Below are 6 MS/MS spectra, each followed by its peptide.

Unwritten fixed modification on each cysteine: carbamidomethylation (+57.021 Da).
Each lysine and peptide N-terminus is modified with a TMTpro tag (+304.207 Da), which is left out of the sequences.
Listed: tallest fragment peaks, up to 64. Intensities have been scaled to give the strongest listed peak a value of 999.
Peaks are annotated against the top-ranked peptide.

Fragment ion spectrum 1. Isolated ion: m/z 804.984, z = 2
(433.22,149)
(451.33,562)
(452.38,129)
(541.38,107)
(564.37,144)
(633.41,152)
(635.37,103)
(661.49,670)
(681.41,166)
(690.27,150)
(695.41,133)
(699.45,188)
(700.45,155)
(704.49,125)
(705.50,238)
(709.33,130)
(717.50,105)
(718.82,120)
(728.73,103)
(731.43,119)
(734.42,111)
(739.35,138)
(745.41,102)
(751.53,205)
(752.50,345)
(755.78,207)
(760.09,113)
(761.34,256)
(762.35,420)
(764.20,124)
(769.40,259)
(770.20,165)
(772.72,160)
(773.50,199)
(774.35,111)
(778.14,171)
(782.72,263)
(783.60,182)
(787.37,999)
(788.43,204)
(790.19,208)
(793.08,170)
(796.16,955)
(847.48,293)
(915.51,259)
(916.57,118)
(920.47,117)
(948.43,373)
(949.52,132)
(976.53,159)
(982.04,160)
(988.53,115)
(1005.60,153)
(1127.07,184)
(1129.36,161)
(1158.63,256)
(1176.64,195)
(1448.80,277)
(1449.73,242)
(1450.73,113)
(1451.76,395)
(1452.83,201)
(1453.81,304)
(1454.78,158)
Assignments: 451.33 y_1 +K; 564.37 y_2 +L; 661.49 y_3 +P; 847.48 y_4 +W; 976.53 y_5 +E; 1176.64 y_7 +SI; 433.22 b_1 +Q; 633.41 b_3 +SI; 762.35 b_4 +E; 948.43 b_5 +W; 1158.63 b_7 +PL; 745.41 b_4-17; 734.42 a_4; 920.47 a_5; 796.16 precursor-18^2+; 452.38 y_1 isotope; 949.52 b_5 isotope
What it could be: {"QSIEWPLK": 0.99}
Elemental formula: C63[13C]14H123N13[15N]4O19; Theoretical neutral mass: 1607.9532 Da; Bond coverage: 6 of 7; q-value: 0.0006; Measured neutral mass: 1607.953 Da; Residues the ladder does not order: S2-I3

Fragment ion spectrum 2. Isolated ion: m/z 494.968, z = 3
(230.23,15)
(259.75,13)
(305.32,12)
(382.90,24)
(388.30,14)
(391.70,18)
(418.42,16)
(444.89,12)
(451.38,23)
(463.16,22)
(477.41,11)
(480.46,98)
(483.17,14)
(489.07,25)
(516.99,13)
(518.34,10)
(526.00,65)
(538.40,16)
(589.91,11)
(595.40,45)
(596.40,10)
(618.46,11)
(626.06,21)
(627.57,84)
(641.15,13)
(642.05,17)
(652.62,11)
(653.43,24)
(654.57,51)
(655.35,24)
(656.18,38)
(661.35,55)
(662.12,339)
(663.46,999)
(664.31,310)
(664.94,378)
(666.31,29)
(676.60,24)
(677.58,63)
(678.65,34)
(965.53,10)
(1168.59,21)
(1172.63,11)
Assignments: 451.38 y_1 +K; 595.40 y_3 +GS; 666.31 y_4 +A; 489.07 precursor-18^3+; 596.40 y_3 isotope
What it could be: {"GRPTTAGSK": 0.90}
Elemental formula: C51[13C]14H113N15[15N]4O19; Theoretical neutral mass: 1481.8811 Da; Bond coverage: 3 of 8; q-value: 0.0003; Measured neutral mass: 1481.882 Da; Residues the ladder does not order: G1-T5, G7-S8

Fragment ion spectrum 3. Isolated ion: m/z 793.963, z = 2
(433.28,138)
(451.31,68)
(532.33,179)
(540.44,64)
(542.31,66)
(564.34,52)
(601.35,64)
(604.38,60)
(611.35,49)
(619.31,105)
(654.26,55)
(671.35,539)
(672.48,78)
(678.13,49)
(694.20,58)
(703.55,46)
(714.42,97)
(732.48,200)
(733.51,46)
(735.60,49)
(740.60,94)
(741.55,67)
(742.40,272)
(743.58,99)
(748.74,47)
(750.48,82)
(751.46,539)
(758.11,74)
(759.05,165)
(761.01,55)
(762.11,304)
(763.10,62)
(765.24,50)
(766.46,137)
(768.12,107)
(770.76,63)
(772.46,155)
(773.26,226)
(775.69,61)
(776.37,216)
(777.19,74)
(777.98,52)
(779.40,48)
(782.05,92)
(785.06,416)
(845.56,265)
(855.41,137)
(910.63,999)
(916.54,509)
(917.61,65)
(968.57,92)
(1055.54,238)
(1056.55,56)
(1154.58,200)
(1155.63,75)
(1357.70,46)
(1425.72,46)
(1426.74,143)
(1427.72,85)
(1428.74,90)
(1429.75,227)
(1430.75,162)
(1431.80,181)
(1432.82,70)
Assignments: 671.35 y_6; 742.40 y_7 +A; 855.41 y_8 +I; 968.57 y_9 +L; 1055.54 y_10 +S; 1154.58 y_11 +V; 433.28 b_1 +Q; 532.33 b_2 +V; 619.31 b_3 +S; 732.48 b_4 +L; 845.56 b_5 +I; 916.54 b_6 +A; 654.26 y_6-17; 601.35 b_3-18; 714.42 b_4-18; 785.06 precursor-18^2+; 672.48 y_6 isotope; 733.51 b_4 isotope; 743.58 y_7 isotope; 917.61 b_6 isotope; 1056.55 y_10 isotope; 1155.63 y_11 isotope
What it could be: {"QVSLIAPPQSSR": 0.99}
Elemental formula: C63[13C]7H120N18[15N]2O21; Theoretical neutral mass: 1585.9112 Da; Bond coverage: 6 of 11; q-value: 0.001; Measured neutral mass: 1585.911 Da; Residues the ladder does not order: P7-R12

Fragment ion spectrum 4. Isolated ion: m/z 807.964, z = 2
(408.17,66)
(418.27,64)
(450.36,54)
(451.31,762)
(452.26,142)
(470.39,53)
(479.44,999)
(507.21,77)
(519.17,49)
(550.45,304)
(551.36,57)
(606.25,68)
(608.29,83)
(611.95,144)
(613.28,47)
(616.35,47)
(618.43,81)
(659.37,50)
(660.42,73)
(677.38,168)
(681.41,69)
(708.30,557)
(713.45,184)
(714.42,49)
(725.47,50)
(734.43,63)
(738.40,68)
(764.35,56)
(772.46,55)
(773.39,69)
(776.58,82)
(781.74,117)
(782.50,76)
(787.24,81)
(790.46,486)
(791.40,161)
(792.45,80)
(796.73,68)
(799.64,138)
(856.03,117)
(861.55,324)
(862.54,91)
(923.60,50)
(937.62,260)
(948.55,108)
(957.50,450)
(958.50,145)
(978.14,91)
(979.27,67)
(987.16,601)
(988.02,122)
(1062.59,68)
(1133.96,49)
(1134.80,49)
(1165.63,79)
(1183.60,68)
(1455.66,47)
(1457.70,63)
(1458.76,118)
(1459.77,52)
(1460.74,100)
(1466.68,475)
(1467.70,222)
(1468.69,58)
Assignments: 451.31 y_1 +K; 659.37 b_3 +QLL; 790.46 b_4 +M; 1165.63 y_8-17; 772.46 b_4-18; 773.39 b_4-17; 452.26 y_1 isotope; 791.40 b_4 isotope
What it could be: {"QLLMGMADK": 0.90}
Elemental formula: C58[13C]14H125N13[15N]4O19S2; Theoretical neutral mass: 1613.9130 Da; Bond coverage: 3 of 8; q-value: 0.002; Measured neutral mass: 1613.913 Da; Residues the ladder does not order: Q1-L3, G5-D8

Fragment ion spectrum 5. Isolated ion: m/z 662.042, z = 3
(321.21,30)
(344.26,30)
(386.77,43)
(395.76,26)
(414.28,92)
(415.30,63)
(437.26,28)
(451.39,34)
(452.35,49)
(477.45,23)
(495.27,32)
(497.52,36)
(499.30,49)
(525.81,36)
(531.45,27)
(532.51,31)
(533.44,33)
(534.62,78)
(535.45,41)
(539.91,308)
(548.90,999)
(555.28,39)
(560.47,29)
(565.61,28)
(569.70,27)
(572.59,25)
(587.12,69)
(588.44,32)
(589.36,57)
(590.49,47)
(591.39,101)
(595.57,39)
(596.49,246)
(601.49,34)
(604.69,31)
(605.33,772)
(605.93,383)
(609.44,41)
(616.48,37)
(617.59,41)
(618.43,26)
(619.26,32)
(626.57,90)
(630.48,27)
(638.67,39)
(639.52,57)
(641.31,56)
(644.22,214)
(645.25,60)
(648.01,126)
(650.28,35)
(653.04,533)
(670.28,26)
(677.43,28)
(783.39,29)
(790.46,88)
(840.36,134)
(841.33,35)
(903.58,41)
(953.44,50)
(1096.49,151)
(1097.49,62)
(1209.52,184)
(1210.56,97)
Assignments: 555.28 y_4; 670.28 y_5 +D; 783.39 y_6 +L; 840.36 y_7 +G; 953.44 y_8 +L; 677.43 b_4; 790.46 b_5 +L; 903.58 b_6 +L; 601.49 b_9^2+ +QLG; 841.33 y_7 isotope
What it could be: {"ATLSLLQLGLDEHNR": 0.90}
Elemental formula: C80[13C]7H147N23[15N]2O27; Theoretical neutral mass: 1983.1074 Da; Bond coverage: 8 of 14; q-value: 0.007; Measured neutral mass: 1983.104 Da; Residues the ladder does not order: A1-S4, E12-R15

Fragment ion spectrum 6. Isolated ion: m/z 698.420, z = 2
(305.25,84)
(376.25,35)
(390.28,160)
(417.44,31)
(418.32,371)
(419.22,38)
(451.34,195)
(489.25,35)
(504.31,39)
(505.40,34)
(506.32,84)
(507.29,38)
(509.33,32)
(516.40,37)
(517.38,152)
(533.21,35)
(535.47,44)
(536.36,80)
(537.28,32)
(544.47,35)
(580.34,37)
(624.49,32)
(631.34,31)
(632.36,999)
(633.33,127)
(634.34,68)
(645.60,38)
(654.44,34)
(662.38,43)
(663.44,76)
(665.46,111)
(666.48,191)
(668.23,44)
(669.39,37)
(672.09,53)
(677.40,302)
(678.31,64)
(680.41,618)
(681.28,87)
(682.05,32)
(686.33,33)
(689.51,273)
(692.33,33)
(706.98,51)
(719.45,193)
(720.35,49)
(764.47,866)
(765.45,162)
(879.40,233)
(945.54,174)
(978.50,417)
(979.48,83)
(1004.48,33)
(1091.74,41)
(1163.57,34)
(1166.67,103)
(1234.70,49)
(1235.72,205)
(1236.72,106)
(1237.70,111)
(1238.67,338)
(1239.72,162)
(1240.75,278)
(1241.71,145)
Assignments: 451.34 y_1 +K; 580.34 y_2 +E; 677.40 y_3 +P; 764.47 y_4 +S; 879.40 y_5 +D; 978.50 y_6 +V; 418.32 b_1 +I; 517.38 b_2 +V; 632.36 b_3 +D; 719.45 b_4 +S; 945.54 b_6 +PE; 390.28 a_1; 689.51 precursor-18^2+; 419.22 b_1 isotope; 633.33 b_3 isotope; 678.31 y_3 isotope; 720.35 b_4 isotope; 765.45 y_4 isotope; 979.48 y_6 isotope
What it could be: {"IVDSPEK": 0.99}
Elemental formula: C50[13C]14H108N10[15N]4O19; Theoretical neutral mass: 1394.8266 Da; Bond coverage: 6 of 6; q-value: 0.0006; Measured neutral mass: 1394.825 Da; Residues the ladder does not order: none

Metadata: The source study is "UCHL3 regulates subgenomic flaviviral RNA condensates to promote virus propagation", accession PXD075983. organism=Homo sapiens. The proteins had been digested by trypsin. Tandem mass spectra were obtained on Q Exactive HF by means of CID fragmentation. The fragment scans are low resolution (about ±0.5 m/z).